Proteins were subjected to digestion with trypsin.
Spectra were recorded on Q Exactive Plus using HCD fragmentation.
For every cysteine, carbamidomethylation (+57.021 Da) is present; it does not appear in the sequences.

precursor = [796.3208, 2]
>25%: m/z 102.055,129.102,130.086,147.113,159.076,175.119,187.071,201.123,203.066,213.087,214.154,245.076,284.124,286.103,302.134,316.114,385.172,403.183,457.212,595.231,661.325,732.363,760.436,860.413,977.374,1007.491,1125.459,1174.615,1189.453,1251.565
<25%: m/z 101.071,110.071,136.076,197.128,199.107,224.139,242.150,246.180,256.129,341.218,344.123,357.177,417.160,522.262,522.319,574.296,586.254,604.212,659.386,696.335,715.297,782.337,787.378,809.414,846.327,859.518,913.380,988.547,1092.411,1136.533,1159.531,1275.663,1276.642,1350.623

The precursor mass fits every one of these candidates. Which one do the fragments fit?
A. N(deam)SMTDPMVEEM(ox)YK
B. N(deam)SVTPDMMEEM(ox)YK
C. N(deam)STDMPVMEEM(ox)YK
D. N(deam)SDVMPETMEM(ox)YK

Option B. The b and y ions that match come to 5 for A, 12 for B, 6 for C and 5 for D.

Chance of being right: 0.98
What each peak is:
- 1125.46: y9-64
- 284.12: b3-18
- 1189.45: y9
- 147.11: y1
- 129.10: y1-18
- 385.17: b4-18
- 203.07: b2
- 102.06: immonium E
- 403.18: b4
- 977.37: y7
- 302.13: b3
- 595.23: y9^2
- 130.09: y1-17
- 457.21: y3
- 715.30: y5
- 136.08: immonium Y
- 913.38: y7-64
- 846.33: y6
- 586.25: y4
- 782.34: y6-64
- 1092.41: y8
- 604.21: int(PDMME)